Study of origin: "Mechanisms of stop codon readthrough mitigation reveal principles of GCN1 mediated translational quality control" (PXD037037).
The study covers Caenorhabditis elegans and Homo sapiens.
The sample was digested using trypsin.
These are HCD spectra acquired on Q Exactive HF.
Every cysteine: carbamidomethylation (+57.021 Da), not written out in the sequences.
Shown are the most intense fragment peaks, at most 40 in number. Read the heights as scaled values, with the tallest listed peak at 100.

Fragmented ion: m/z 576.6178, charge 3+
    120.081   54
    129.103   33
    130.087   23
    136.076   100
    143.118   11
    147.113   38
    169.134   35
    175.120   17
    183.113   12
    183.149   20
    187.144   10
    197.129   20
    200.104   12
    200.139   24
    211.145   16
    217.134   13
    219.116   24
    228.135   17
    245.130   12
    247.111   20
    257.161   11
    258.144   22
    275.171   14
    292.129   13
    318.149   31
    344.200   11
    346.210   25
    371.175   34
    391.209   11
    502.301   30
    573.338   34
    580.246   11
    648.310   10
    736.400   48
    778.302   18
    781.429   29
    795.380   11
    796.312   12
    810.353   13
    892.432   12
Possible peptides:
1. M[Oxidation]VAFDESPVYAGVAQK (prob. 99%)
Calculated monoisotopic mass: 1726.8236 Da | Intensity explained: 72% | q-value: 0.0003 | From protein: Iron-binding zinc finger CDGSH type domain-containing protein (cisd-3.2, Q9BKQ9) | Species: Caenorhabditis elegans | Measured neutral mass: 1726.832 Da | Stretches of unproven order: M1-V2, F4-D5, E6-S7, P8-V9, G12-V13
Marked peaks: y1 (147.113), y2 (275.171), y3 (346.210), y5 (502.301), y6 (573.338), y7 (736.400), b2 (247.111), b3 (318.149), b5 (580.246), b7 (796.312), y1-18 (129.103), y1-17 (130.087), y2-18 (257.161), y2-17 (258.144), b2-64 (183.113), b7-18 (778.302), a2 (219.116), internal PV-28 (169.134), internal PV (197.129), internal AQ (200.104), internal AGV (228.135), internal YAG (292.129), immonium F (120.081), immonium Y (136.076)